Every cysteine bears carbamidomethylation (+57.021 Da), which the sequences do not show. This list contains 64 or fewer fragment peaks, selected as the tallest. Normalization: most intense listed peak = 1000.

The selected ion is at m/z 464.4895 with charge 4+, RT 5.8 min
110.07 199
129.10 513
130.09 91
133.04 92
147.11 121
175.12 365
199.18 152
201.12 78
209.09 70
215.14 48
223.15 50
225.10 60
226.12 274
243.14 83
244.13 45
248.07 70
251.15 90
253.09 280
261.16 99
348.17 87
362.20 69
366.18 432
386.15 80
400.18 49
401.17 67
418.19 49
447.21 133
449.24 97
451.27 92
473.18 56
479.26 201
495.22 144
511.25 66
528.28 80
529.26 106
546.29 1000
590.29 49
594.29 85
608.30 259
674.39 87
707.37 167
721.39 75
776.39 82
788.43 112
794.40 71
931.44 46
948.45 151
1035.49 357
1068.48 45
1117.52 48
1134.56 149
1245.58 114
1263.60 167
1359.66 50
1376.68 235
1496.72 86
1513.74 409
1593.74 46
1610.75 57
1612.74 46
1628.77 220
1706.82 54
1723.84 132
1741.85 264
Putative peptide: ILDHLEVSCNKPSTNK
Match confidence: 99%
PTMs: only the fixed ones | Chemical formula: C78H131N23O27S | Theoretical neutral mass: 1853.9305 Da | Error: -0.9 ppm | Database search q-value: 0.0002 | Measured neutral mass: 1853.929 Da | Stretches of unproven order: none
Fragment matches: 147.11 y1, 261.16 y2, 362.20 y3, 449.24 y4, 546.29 y5, 674.39 y6, 788.43 y7, 948.45 y8, 1035.49 y9, 1134.56 y10, 1263.60 y11, 1376.68 y12, 1513.74 y13, 1628.77 y14, 1741.85 y15, 479.26 b4, 721.39 b6, 129.10 y1-H2O, 130.09 y1-NH3, 244.13 y2-NH3, 528.28 y5-H2O, 529.26 y5-NH3, 931.44 y8-NH3, 1117.52 y10-NH3, 1245.58 y11-H2O, 1359.66 y12-NH3, 1496.72 y13-NH3, 1610.75 y14-H2O, 1723.84 y15-H2O, 199.18 a2, 451.27 a4, 223.15 int HL-CO, 225.10 int DH-CO, 248.07 int SC, 251.15 int HL, 253.09 int DH, 366.18 int LDH, 400.18 int PSTN, 495.22 int DHLE, 110.07 H immonium, 133.04 C(cam) immonium

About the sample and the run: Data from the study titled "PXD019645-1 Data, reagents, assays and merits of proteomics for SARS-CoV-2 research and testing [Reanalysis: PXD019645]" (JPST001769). Protease for the digest: trypsin. MS/MS acquired on Orbitrap Fusion Lumos.